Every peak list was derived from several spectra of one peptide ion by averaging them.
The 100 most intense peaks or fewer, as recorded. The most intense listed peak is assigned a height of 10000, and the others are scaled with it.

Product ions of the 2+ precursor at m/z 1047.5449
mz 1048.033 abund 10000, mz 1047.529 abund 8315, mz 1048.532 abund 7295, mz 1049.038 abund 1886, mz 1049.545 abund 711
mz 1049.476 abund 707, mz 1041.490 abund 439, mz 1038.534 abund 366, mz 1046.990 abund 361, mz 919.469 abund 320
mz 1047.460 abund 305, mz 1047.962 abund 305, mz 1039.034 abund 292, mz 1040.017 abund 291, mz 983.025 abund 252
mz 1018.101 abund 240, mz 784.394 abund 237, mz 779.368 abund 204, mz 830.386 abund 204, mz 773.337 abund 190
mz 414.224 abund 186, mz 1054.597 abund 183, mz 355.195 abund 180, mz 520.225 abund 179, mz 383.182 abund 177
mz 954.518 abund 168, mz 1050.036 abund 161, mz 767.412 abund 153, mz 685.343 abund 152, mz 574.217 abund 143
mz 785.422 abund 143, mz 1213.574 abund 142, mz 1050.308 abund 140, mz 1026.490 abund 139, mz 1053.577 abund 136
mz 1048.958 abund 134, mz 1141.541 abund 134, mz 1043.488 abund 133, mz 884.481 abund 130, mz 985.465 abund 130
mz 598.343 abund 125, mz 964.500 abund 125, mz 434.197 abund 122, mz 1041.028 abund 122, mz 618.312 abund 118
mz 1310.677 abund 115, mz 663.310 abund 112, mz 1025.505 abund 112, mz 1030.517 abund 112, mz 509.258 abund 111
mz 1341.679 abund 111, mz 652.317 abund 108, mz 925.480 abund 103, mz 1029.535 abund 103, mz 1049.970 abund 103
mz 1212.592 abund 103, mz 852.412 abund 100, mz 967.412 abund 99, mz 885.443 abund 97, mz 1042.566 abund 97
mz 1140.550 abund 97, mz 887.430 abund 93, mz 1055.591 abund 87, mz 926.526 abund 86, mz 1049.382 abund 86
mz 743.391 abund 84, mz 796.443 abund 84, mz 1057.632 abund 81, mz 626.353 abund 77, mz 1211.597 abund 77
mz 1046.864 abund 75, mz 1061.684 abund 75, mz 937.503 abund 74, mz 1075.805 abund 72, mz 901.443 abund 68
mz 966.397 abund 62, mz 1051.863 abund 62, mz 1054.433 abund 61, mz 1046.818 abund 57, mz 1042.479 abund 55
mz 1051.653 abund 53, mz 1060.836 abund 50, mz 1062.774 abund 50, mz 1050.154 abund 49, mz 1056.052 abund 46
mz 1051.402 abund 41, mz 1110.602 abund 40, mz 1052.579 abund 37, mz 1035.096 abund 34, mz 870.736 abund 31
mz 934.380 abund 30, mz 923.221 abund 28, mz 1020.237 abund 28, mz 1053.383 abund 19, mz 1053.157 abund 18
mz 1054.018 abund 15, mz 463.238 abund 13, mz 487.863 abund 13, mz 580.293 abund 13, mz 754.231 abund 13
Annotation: y4 at 434.20; y8 at 830.39; y9 +G at 887.43; y11 +GP at 1041.49; y12 +V at 1140.55; y13 +A at 1211.60; y14 +V at 1310.68; y21^2 at 983.03; b3 +EKP at 355.20; b7 at 685.34; b8 +V at 784.39; b10 +VA at 954.52; b11 +V at 1053.58; b12 +G at 1110.60; y10-NH3 at 967.41; b6-H2O at 580.29; b8-NH3 at 767.41; b10-NH3 at 937.50; a10 at 926.53; precursor-H2O^2 at 1038.53; precursor^2 at 1047.53; precursor-H2O^2 13C at 1039.03; y11 13C at 1042.48; precursor^2 13C at 1048.03; precursor^2 13C2 at 1048.53; precursor^2 13C3 at 1049.04; y12 13C at 1141.54; y13 13C at 1212.59
Matches:
1) EKPSVGSVVAVGPGPLGEDGSR [0.99]
Mods: none
Formula: C89H148N26O32
Theoretical neutral mass: 2093.0753 Da
Explained intensity: 77%
Bond coverage: 11 of 21
Stretches of unproven order: K2-P3, S4-S7, P15-E18, D19-R22

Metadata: Source organism: Zea mays. Peptides were fragmented with CID.